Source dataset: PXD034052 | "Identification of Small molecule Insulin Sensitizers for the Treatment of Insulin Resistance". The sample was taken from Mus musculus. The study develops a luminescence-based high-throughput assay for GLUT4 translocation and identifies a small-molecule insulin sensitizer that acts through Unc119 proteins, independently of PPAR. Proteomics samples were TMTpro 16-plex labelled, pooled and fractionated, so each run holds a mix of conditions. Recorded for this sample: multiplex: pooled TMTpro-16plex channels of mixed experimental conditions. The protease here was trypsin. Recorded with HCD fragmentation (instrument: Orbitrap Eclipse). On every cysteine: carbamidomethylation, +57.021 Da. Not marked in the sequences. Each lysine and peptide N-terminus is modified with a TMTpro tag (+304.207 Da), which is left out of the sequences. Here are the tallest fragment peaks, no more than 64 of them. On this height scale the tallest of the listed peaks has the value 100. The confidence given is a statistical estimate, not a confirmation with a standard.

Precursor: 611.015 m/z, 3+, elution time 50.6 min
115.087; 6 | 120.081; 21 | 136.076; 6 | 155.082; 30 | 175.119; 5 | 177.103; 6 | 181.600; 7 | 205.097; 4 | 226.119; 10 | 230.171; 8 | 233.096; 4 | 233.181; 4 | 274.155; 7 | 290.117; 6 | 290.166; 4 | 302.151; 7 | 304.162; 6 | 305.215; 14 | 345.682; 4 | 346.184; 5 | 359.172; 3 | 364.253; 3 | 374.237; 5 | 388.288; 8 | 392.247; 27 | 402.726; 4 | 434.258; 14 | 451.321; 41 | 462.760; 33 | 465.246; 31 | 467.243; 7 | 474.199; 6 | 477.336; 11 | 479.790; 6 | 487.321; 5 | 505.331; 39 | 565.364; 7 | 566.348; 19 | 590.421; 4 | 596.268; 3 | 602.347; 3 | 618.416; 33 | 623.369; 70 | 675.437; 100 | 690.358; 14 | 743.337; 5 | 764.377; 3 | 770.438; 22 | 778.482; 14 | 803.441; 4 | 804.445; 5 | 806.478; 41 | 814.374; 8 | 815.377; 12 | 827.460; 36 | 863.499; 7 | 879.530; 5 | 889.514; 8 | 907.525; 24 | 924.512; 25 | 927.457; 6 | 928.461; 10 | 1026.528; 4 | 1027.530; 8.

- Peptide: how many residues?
  Residue count: 12.

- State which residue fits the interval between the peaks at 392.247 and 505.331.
  The observed gap, 113.084, agrees with the residue mass of leucine or isoleucine (L/I), 113.084.

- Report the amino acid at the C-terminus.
  K, lysine.

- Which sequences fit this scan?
  SILGMTPGFGDK
Confidence: 0.99

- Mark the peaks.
  b(4) 675.437 | y(3) 623.369 | b(5) 806.478 | y(1) 451.321 | b(2) 505.331 | y(5) 827.460 | y(6)^2 462.760 | b(3) 618.416 | internal PG 155.082 | b(1) 392.247 | y(6) 924.512 | b(6) 907.525 | y(4) 770.438 | immonium F 120.081 | y(2) 566.348 | a(5) 778.482 | intact tag 305.215 | a(2) 477.336 | b(6)-H2O 889.514 | internal PGF 302.151 | internal PGFGD 474.199 | internal GF-CO 177.103 | internal GMT 290.117 | b(2)-H2O 487.321 | a(6) 879.530 | a(3) 590.421 | internal GF 205.097 | internal MT 233.096 | internal PGFG 359.172 | a(1) 364.253

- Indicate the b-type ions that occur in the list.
  b1, b2, b3, b4, b5 and b6.

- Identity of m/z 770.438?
  Assignment for m/z 770.438: y(4), i.e. the last 4 residues (FGDK), charge 1+.